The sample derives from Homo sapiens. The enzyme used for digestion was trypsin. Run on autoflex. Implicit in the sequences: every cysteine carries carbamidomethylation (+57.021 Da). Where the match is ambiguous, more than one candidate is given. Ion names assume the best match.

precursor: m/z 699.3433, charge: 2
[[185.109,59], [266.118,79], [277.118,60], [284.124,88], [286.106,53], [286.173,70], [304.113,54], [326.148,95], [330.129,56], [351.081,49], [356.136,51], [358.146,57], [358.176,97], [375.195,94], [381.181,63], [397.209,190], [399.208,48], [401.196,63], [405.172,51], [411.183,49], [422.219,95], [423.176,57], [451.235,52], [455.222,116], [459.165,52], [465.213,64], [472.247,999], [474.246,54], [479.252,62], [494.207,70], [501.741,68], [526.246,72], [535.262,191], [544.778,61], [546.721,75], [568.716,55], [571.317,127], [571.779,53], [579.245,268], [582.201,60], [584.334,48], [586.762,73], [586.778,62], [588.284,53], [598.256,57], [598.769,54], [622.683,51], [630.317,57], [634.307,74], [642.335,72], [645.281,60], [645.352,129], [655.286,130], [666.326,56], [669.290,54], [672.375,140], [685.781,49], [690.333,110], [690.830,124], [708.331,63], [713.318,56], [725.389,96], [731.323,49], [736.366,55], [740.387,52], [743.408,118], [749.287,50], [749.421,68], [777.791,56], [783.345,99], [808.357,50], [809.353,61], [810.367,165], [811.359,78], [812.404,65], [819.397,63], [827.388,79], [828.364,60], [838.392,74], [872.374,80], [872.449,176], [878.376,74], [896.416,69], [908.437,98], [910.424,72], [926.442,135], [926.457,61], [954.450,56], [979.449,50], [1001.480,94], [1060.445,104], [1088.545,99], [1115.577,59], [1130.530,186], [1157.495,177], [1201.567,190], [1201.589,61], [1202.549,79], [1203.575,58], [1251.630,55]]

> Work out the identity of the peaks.
ion	m/z
y3 +NNK	375.195
y4 +P	472.247
y5 +V	571.317
y6 +T	672.375
y7 +A	743.408
y8 +E	872.449
y9 +E	1001.480
y10 +E	1130.530
y11 +A	1201.567
b4	397.209
b5 +E	526.246
b6 +E	655.286
b8 +AT	827.388
b9 +V	926.442
y3-NH3	358.176
y4-NH3	455.222
y7-H2O	725.389
b7-H2O	708.331
b8-H2O	809.353
b9-H2O	908.437
prec-H2O++	690.333
prec-NH3++	690.830
internal AEE	330.129

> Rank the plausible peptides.
PVAEEEATVPNNK (secure, 99%)